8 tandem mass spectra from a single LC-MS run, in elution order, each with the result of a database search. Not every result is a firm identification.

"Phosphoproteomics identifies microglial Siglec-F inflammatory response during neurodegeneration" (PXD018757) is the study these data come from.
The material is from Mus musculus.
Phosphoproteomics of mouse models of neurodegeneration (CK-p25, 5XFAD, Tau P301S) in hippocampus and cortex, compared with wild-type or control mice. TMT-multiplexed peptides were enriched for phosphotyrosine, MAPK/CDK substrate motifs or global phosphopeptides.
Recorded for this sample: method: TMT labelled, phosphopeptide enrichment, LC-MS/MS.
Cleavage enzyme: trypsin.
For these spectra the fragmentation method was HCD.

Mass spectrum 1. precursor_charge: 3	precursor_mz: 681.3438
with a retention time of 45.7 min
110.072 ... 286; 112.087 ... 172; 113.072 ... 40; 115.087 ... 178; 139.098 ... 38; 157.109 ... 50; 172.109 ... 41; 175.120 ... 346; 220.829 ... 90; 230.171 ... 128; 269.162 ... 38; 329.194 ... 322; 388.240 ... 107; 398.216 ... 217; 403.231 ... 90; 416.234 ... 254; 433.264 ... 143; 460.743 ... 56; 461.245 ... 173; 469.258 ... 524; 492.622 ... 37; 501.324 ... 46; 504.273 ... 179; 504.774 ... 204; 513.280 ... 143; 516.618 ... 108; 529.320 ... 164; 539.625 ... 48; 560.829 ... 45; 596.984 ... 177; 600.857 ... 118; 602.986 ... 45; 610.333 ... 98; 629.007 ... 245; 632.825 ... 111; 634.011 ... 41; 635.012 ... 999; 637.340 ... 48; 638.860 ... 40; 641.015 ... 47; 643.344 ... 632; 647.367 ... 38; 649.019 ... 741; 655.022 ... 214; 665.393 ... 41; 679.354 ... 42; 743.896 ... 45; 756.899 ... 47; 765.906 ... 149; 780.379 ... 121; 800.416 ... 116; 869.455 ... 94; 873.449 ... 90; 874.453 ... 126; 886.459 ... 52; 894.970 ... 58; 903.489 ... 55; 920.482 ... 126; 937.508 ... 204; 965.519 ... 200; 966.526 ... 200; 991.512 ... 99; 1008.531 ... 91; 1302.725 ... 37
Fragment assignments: 175.120 (y1 +R) | 329.194 (y3 +PG) | 416.234 (b2 +(+229.16)-GE) | 529.320 (b3 +L) | 937.508 (b6 +HRD) | 469.258 (b6(2+)) | 157.109 (y1-H2O) | 398.216 (y4-H3PO4) | 504.273 (y10-H3PO4(2+)) | 403.231 (b5-NH3(2+)) | 920.482 (b6-NH3) | 460.743 (b6-NH3(2+)) | 388.240 (a2) | 501.324 (a3) | 610.333 (int(PLGARD)) | 110.072 (Imm-H) | 112.087 (Imm-R-NH3) | 230.171 (tag ion) | 504.774 (y10-H3PO4(2+) isotope)
Peptide call: (+229.16)-GELHRDPLGARDS(+79.97)PGR, probability 90%
Bonds covered: 5 of 15

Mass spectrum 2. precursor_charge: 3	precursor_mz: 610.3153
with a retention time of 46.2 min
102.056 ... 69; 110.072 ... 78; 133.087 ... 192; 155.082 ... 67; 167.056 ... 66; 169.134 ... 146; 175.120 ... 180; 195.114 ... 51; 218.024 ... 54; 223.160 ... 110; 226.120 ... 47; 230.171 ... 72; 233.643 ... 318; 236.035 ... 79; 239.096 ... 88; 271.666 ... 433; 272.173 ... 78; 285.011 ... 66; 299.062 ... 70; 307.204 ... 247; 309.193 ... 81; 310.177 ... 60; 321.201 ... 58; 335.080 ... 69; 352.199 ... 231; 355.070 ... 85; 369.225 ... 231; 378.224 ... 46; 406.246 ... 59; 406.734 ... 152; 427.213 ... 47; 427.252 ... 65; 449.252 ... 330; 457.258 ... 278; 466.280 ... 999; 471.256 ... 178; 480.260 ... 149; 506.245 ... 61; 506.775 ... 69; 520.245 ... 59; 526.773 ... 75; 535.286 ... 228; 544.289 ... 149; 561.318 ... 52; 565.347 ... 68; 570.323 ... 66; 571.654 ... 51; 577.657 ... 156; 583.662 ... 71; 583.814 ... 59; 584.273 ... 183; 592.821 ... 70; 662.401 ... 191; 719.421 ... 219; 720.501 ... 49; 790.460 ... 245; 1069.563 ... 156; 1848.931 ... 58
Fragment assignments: 175.120 (y1 +R) | 272.173 (y2 +P) | 369.225 (y3 +P) | 466.280 (y4 +P) | 233.643 (y4(2+)) | 565.347 (y5 +V) | 662.401 (y6 +P) | 719.421 (y7 +G) | 790.460 (y8 +A) | 427.213 (b5(2+)) | 520.245 (b7(2+) +GE) | 584.273 (b9(2+) +AG) | 352.199 (y3-NH3) | 449.252 (y4-NH3) | 271.666 (b3-H3PO4(2+)) | 321.201 (b4-H3PO4(2+)) | 378.224 (b5-H3PO4(2+)) | 406.734 (b6-H3PO4(2+)) | 471.256 (b7-H3PO4(2+)) | 506.775 (b8-H3PO4(2+)) | 1069.563 (b9-H3PO4) | 535.286 (b9-H3PO4(2+)) | 583.814 (b10-H3PO4(2+)) | 577.657 (precursor-H3PO4(3+)) | 155.082 (int(GP)) | 195.114 (int(PP)) | 226.120 (int(AGP)) | 102.056 (Imm-E) | 230.171 (tag ion)
Peptide call: (+229.16)-RSS(+79.97)VNGEAGPVPPPR, probability 80%; (+229.16)-RS(+79.97)SVNGEAGPVPPPR, probability 20%

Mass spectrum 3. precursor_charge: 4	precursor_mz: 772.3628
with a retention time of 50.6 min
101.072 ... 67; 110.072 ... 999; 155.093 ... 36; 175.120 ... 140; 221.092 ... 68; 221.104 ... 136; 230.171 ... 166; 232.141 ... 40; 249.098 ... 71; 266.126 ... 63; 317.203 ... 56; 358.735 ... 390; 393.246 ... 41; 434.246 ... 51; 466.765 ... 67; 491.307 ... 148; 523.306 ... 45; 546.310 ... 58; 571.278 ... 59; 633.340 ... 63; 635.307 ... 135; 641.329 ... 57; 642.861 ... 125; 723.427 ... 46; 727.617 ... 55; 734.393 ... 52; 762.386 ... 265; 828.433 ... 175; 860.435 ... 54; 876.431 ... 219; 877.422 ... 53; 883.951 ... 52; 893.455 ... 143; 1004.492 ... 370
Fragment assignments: 175.120 (y1 +R) | 358.735 (y4(2+) +PSK(+229.16)) | 317.203 (b1 +(+229.16)-S) | 546.310 (b3 +TQ) | 633.340 (b4 +S) | 762.386 (b5 +E) | 876.431 (b6 +N) | 1004.492 (b7 +Q) | 571.278 (b8(2+) +H) | 635.307 (b9(2+) +Q) | 393.246 (y5-H3PO4(2+)) | 466.765 (y6-H3PO4(2+)) | 523.306 (y7-H3PO4(2+)) | 860.435 (y14-H3PO4(2+)) | 734.393 (a5) | 266.126 (int(QH)) | 101.072 (Imm-Q) | 110.072 (Imm-H) | 230.171 (tag ion)
Peptide call: (+229.16)-STQSENQHQGAQDTSDLM(+15.99)S(+79.97)PSK(+229.16)R, probability 95%
Bonds covered: 10 of 22

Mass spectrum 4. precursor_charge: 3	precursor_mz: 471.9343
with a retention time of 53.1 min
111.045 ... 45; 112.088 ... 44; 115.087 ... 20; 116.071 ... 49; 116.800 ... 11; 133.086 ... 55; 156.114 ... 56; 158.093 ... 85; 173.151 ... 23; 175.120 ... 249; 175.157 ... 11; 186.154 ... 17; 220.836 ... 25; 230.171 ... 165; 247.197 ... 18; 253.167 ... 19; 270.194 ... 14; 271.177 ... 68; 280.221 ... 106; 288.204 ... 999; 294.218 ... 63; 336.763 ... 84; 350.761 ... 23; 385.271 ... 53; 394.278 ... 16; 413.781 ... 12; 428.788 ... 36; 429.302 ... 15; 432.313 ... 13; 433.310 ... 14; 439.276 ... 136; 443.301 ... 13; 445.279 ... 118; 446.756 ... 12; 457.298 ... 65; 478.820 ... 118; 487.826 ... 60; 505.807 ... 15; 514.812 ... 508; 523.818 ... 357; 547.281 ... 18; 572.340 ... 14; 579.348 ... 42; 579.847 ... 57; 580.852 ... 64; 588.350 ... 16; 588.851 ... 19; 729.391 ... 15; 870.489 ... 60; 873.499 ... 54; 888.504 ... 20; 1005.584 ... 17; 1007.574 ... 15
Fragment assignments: 175.120 (y1 +R) | 288.204 (y2 +L) | 547.281 (y5 +SGD) | 294.218 (b1(2+) +(+229.16)-K(+229.16)) | 350.761 (b2(2+) +L) | 158.093 (y1-NH3) | 270.194 (y2-H2O) | 271.177 (y2-NH3) | 729.391 (y7-H3PO4) | 385.271 (b3-H3PO4(2+)) | 428.788 (b4-H3PO4(2+)) | 457.298 (b5-H3PO4(2+)) | 514.812 (b6-H3PO4(2+)) | 439.276 (precursor-H3PO4(3+)) | 112.088 (Imm-R-NH3) | 230.171 (tag ion)
Peptide call: (+229.16)-K(+229.16)LS(+79.97)SGDLR, probability 90%; (+229.16)-K(+229.16)LSS(+79.97)GDLR, probability 10%
Bonds covered: 5 of 7

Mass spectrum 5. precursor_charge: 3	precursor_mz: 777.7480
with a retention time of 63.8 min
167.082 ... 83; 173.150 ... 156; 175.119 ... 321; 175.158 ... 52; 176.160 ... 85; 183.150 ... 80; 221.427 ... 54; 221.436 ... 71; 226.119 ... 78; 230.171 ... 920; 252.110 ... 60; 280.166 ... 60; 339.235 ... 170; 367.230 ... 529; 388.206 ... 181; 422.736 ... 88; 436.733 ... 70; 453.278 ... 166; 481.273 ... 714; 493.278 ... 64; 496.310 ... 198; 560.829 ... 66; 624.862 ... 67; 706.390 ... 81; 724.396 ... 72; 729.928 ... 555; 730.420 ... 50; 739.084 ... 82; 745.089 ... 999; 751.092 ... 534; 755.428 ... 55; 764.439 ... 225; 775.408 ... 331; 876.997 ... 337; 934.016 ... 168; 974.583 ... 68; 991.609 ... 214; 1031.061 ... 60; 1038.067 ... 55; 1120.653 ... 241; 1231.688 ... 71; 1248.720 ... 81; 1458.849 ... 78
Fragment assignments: 175.119 (y1 +R) | 991.609 (y7) | 496.310 (y7(2+)) | 1120.653 (y8 +E) | 560.829 (y8(2+)) | 1248.720 (y9 +Q) | 624.862 (y9(2+)) | 1458.849 (y11 +PL) | 729.928 (y11(2+)) | 367.230 (b1 +(+229.16)-H) | 481.273 (b2 +N) | 706.390 (b4 +PQ) | 974.583 (y7-NH3) | 1231.688 (y9-NH3) | 764.439 (y12-H3PO4(2+)) | 876.997 (y14-H3PO4(2+)) | 934.016 (y15-H3PO4(2+)) | 775.408 (b5-H3PO4) | 388.206 (b5-H3PO4(2+)) | 436.733 (b6-H3PO4(2+)) | 493.278 (b7-H3PO4(2+)) | 339.235 (a1) | 453.278 (a2) | 745.089 (precursor-H3PO4(3+)) | 226.119 (int(PQ)) | 230.171 (tag ion)
Peptide call: (+229.16)-HNPQS(+79.97)PLQESSATLK(+229.16)R, probability 99%
Bonds covered: 8 of 15

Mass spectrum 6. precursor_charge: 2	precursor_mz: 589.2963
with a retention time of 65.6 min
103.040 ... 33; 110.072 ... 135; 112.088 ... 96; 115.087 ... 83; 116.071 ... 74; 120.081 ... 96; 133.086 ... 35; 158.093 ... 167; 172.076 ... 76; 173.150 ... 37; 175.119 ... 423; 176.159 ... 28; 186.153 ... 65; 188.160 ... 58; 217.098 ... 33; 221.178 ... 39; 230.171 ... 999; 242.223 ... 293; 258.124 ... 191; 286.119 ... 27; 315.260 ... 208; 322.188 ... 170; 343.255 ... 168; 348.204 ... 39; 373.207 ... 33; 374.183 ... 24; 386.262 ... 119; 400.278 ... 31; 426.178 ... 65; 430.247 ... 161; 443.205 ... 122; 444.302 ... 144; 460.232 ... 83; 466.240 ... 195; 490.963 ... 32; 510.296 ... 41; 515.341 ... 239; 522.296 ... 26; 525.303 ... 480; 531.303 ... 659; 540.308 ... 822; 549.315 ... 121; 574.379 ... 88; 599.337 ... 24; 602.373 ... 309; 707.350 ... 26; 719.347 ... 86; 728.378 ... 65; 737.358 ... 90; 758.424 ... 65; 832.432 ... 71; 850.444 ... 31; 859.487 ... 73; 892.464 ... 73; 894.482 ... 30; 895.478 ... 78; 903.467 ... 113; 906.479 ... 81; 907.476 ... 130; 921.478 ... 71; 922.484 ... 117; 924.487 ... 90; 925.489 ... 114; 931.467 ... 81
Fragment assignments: 175.119 (y1 +R) | 322.188 (y2 +F) | 343.255 (b1 +(+229.16)-I) | 444.302 (b2 +T) | 515.341 (b3 +A) | 602.373 (b4 +S) | 158.093 (y1-NH3) | 737.358 (y7-H3PO4) | 758.424 (b6-H3PO4) | 315.260 (a1) | 574.379 (a4) | 540.308 (precursor-H3PO4(2+)) | 112.088 (Imm-R-NH3) | 120.081 (Imm-F) | 230.171 (tag ion)
Peptide call: (+229.16)-ITASSS(+79.97)FR, probability 65%; (+229.16)-ITASS(+79.97)SFR, probability 30%

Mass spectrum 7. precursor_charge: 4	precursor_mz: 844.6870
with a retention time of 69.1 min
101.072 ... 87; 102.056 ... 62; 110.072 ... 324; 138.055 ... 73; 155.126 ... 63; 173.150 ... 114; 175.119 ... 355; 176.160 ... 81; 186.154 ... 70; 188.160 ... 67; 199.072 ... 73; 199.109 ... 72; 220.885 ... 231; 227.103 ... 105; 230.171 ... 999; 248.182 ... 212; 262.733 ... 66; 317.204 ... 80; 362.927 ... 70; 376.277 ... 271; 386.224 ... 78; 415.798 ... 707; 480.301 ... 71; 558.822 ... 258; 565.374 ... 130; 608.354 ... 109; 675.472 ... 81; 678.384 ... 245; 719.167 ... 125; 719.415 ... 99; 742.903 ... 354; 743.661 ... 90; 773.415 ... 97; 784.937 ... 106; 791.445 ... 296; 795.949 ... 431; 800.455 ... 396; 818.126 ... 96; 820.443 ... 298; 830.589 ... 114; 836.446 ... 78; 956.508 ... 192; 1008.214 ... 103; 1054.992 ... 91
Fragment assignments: 376.277 (y1 +K(+229.16)) | 830.589 (y3 +PK(+229.16)) | 415.798 (y3(2+)) | 565.374 (y6(2+) +PTT) | 317.204 (b1 +(+229.16)-S) | 558.822 (b6(2+)) | 608.354 (b7(2+) +V) | 386.224 (b2-H2O) | 678.384 (b9-H3PO4(2+)) | 742.903 (b10-H3PO4(2+)) | 102.056 (Imm-E) | 230.171 (tag ion)
Peptide call: (+229.16)-SSPK(+229.16)EEVAS(+79.97)EPEEAAS(+79.97)PTTPK(+229.16)K(+229.16), probability 80%

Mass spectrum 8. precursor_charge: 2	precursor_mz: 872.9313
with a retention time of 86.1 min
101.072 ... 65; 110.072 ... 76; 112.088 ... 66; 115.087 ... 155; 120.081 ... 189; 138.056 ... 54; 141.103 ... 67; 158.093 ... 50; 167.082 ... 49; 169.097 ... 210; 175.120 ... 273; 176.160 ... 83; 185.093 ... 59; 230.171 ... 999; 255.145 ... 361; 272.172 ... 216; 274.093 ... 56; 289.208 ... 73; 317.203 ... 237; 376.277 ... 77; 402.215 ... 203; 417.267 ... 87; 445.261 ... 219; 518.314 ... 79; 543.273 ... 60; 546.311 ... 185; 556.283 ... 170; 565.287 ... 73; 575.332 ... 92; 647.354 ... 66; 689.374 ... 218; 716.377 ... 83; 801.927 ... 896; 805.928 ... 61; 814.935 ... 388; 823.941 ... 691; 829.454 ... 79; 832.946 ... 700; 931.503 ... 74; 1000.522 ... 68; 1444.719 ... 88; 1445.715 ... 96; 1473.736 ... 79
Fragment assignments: 175.120 (y1 +R) | 272.172 (y2 +P) | 518.314 (y4 +VF) | 575.332 (y5 +G) | 689.374 (y6 +N) | 931.503 (y8 +LE) | 317.203 (b1 +(+229.16)-S) | 445.261 (b2 +Q) | 546.311 (b3 +T) | 647.354 (b4 +T) | 158.093 (y1-NH3) | 255.145 (y2-NH3) | 402.215 (y3-NH3) | 1000.522 (y9-H3PO4) | 716.377 (b5-H3PO4) | 289.208 (a1) | 417.267 (a2) | 823.941 (precursor-H3PO4(2+)) | 101.072 (Imm-Q) | 112.088 (Imm-R-NH3) | 120.081 (Imm-F) | 230.171 (tag ion)
Peptide call: (+229.16)-SQTTS(+79.97)LENGVFPR, probability 98%
Bonds covered: 10 of 12